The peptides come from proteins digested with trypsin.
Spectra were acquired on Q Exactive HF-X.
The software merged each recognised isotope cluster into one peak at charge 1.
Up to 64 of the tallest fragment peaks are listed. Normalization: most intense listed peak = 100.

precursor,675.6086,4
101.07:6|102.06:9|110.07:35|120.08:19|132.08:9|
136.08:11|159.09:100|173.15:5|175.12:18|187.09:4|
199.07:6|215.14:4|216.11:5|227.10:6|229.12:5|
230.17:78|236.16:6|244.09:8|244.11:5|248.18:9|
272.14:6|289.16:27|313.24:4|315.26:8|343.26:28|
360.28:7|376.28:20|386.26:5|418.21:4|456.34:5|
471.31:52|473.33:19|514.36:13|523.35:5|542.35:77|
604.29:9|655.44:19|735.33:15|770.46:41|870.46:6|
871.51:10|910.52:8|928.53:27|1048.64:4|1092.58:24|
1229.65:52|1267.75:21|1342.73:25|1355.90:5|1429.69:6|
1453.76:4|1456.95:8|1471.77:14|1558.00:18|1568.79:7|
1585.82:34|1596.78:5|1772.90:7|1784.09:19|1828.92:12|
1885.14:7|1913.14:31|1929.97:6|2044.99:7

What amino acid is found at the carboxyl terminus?
Arginine, i.e. R.

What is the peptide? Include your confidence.
(tmt)-LQALDTGWNELHK(tmt)MWENR
Confidence: firm, 99%
Runners-up: -

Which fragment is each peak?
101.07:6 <immonium Q>|102.06:9 <immonium E>|110.07:35 <immonium H>|120.08:19 <unassigned>|132.08:9 <unassigned>|
136.08:11 <unassigned>|159.09:100 <immonium W>|173.15:5 <unassigned>|175.12:18 <y1>|187.09:4 <unassigned>|
199.07:6 <unassigned>|215.14:4 <unassigned>|216.11:5 <int(GW-CO)>|227.10:6 <unassigned>|229.12:5 <int(LD)>|
230.17:78 <intact tag>|236.16:6 <unassigned>|244.09:8 <int(NE)>|244.11:5 <int(GW)>|248.18:9 <unassigned>|
272.14:6 <y2-NH3>|289.16:27 <y2>|313.24:4 <unassigned>|315.26:8 <a1>|343.26:28 <b1>|
360.28:7 <unassigned>|376.28:20 <unassigned>|386.26:5 <unassigned>|418.21:4 <y3>|456.34:5 <unassigned>|
471.31:52 <b2>|473.33:19 <unassigned>|514.36:13 <a3>|523.35:5 <unassigned>|542.35:77 <b3>|
604.29:9 <y4>|655.44:19 <b4>|735.33:15 <y5>|770.46:41 <b5>|870.46:6 <unassigned>|
871.51:10 <b6>|910.52:8 <b7-H2O>|928.53:27 <b7>|1048.64:4 <unassigned>|1092.58:24 <y6>|
1229.65:52 <y7>|1267.75:21 <unassigned>|1342.73:25 <y8>|1355.90:5 <unassigned>|1429.69:6 <unassigned>|
1453.76:4 <b11-NH3>|1456.95:8 <unassigned>|1471.77:14 <y9>|1558.00:18 <unassigned>|1568.79:7 <y10-NH3>|
1585.82:34 <y10>|1596.78:5 <unassigned>|1772.90:7 <unassigned>|1784.09:19 <unassigned>|1828.92:12 <y12>|
1885.14:7 <unassigned>|1913.14:31 <unassigned>|1929.97:6 <y13>|2044.99:7 <y14>

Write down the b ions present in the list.
b1, b2, b3, b4, b5, b6 and b7.

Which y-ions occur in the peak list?
y1, y2, y3, y4, y5, y6, y7, y8, y9, y10, y12, y13 and y14.